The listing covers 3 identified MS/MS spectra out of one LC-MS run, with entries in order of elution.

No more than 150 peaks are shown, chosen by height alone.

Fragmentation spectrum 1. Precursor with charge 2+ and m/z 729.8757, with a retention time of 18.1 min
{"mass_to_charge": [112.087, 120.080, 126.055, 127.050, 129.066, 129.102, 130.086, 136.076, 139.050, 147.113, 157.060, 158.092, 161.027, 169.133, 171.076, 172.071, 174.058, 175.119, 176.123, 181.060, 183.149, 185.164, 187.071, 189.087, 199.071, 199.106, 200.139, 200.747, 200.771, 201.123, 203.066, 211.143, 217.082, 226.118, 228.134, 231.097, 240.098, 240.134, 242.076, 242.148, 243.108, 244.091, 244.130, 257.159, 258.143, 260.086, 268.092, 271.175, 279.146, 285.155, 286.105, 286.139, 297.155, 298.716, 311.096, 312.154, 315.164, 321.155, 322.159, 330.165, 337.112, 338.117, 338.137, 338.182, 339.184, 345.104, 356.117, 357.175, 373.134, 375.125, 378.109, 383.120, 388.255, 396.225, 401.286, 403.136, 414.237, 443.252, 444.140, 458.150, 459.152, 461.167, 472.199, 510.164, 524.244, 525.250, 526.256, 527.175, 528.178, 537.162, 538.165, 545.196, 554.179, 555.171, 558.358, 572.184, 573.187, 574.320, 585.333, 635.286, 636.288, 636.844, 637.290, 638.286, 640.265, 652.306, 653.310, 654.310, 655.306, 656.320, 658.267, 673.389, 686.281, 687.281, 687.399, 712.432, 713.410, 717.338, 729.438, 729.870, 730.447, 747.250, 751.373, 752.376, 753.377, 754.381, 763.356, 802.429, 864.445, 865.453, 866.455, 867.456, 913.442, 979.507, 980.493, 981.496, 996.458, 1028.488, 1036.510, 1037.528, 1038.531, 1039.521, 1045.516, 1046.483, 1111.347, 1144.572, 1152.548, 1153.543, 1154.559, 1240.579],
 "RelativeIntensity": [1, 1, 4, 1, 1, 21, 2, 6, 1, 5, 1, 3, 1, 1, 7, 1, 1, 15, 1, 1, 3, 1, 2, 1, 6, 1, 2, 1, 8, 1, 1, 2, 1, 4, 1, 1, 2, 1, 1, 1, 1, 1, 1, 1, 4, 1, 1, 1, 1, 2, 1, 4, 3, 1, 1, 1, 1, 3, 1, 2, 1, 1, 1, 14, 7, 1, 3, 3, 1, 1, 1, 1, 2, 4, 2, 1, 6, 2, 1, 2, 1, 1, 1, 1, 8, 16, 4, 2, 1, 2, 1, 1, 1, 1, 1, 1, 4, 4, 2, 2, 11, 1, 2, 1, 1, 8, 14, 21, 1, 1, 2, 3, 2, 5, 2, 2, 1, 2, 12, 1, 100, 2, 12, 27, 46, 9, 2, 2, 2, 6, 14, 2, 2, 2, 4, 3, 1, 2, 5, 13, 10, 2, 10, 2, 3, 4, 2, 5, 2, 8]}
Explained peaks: y1 147.113; y3 388.255; y5 574.320; y6 673.389; y7 802.429; y9 1045.516; y10 1144.572; y11 2+ 636.844; b2 187.071; b3 315.164; b4 414.237; y1-H2O 129.102; y1-NH3 130.086; y2-H2O 257.159; y2-NH3 258.143; y9-NH3 1028.488; b3-H2O 297.155; b4-H2O 396.225; precursor 2+ 729.870
Rank 1: ADKVNEEVGELQK
Conf.: good, 90%

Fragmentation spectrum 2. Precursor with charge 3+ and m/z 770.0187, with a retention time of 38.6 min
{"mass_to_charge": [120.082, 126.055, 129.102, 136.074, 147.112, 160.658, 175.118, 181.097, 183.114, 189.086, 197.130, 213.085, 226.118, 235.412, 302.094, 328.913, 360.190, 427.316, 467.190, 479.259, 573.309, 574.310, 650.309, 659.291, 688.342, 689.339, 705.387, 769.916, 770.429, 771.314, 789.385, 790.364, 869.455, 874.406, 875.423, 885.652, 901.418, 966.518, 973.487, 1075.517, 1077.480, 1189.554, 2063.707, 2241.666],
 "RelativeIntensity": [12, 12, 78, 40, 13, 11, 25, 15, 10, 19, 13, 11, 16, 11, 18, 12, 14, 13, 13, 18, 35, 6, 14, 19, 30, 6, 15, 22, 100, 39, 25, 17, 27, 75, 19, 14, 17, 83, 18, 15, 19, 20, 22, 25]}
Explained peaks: y1 175.118; y5 573.309; y6 688.342; y7 874.406; y8 973.487; y10 1189.554; b12-H2O 2+ 659.291; a2 189.086; y5 isotope 574.310; y6 isotope 689.339
Rank 1: SESNKDESNKDTVWDLGNNR
Conf.: good, 90%

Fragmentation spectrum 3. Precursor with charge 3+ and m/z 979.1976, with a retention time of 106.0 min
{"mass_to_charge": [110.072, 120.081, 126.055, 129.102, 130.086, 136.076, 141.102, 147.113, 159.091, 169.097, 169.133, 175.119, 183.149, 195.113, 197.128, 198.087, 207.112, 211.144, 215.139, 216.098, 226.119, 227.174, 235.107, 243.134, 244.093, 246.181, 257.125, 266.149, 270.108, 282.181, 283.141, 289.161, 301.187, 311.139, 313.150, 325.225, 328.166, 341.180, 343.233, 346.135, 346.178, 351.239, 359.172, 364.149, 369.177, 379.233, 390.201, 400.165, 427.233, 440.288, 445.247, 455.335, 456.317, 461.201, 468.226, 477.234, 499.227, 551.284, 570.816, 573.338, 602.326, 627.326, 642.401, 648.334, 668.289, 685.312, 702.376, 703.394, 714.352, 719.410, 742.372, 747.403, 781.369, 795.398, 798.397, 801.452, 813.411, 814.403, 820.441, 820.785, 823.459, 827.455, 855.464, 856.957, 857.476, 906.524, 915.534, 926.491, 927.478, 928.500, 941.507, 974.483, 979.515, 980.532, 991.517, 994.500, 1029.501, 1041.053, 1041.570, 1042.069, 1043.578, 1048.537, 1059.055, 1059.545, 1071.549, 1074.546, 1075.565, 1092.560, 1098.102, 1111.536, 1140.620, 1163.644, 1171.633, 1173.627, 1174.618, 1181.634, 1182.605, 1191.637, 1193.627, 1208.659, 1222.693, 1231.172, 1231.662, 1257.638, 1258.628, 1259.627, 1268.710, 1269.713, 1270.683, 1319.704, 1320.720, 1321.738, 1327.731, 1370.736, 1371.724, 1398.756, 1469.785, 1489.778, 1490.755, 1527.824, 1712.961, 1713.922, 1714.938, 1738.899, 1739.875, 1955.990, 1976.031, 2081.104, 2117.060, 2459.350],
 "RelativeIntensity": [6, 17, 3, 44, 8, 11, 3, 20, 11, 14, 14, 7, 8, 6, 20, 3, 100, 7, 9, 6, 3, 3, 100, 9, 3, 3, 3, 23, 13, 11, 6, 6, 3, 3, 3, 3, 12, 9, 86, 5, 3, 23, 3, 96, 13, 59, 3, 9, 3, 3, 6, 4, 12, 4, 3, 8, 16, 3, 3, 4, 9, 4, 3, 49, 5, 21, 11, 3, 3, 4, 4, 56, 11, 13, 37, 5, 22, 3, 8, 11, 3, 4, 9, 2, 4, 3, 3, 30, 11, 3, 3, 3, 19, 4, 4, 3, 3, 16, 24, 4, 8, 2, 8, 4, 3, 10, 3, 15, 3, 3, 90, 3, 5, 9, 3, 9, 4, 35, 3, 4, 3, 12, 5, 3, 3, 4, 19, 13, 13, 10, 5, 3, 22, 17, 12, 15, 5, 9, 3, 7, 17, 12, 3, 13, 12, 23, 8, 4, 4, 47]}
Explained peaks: y1 147.113; y2 246.181; y3 343.233; y4 456.317; y5 642.401; y9 1043.578; y10 1140.620; y10 2+ 570.816; y11 1268.710; y15 1712.961; y16 2+ 906.524; y22 2+ 1181.634; y23 2459.350; b2 235.107; b3 364.149; b4 477.234; b7 742.372; b8 855.464; b20 2081.104; b20 2+ 1041.053; y1-H2O 129.102; y1-NH3 130.086; y3-H2O 325.225; b3-H2O 346.135; b10-H2O 991.517; a2 207.112; internal PA-CO 141.102; internal PA 169.097; internal VP-CO 169.133; internal LP-CO 183.149; internal PP 195.113; internal VP 197.128; internal LP 211.144; internal EL-CO 215.139; internal EL 243.134; internal PPA 266.149; internal PGD 270.108; internal PAL 282.181; internal PFT-H2O 328.166; internal PFT 346.178; internal PGDV 369.177; internal LPPA 379.233; internal FEL 390.201; internal PGMN 400.165; internal VPFT 445.247; internal PALPGD 551.284; internal PFTVK 573.338; internal PGMNVW 685.312; immonium F 120.081; immonium W 159.091; y11 isotope 1269.713
Rank 1: SFELPPALPGDVPFTVKPGMNVWIPVK
Conf.: firm, 99%

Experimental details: Sample from Apis mellifera. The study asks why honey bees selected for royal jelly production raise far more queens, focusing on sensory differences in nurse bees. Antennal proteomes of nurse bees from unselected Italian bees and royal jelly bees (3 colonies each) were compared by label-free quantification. The protein sample was treated with trypsin for digestion. Acquired on Q Exactive.